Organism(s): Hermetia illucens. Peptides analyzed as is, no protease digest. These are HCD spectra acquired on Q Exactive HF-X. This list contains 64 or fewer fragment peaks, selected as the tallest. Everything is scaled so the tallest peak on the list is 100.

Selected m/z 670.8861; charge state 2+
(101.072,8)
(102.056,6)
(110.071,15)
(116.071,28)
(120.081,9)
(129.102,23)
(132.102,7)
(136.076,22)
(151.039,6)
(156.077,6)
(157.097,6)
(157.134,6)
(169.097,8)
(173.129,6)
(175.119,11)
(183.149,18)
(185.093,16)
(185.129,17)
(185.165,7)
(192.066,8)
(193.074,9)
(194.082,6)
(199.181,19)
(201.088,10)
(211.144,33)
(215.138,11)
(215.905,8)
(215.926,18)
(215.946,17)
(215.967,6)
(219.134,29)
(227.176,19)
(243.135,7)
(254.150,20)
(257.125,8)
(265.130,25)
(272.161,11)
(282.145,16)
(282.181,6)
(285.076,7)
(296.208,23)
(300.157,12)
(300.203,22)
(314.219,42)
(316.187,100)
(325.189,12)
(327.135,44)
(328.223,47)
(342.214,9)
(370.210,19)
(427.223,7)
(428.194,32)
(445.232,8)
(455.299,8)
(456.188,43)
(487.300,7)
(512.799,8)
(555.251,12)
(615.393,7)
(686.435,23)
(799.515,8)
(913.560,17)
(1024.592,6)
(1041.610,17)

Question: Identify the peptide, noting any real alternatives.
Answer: (ac)-ASVQNIAKQALR
Confidence: very high

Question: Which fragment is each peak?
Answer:
101.07 → Imm-Q
175.12 → y1+
201.09 → b2+
272.16 → a3+
282.15 → b3-H2O+
300.16 → b3+
342.21 → y3-NH3+
487.30 → y4+
512.80 → y9-NH3++
615.39 → y5+
686.44 → y6+
799.52 → y7+
913.56 → y8+
1024.59 → y9-NH3+
1041.61 → y9+

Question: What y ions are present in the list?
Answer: y1, y4, y5, y6, y7, y8 and y9.

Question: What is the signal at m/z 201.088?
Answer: The peak at m/z 201.088 belongs to b2+, i.e. the first 2 residues (AS), charge 1+.

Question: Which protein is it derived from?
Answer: 5-formyltetrahydrofolate cyclo-ligase (HERILL_LOCUS14960, A0A7R8V4B7), residues 2 to 13.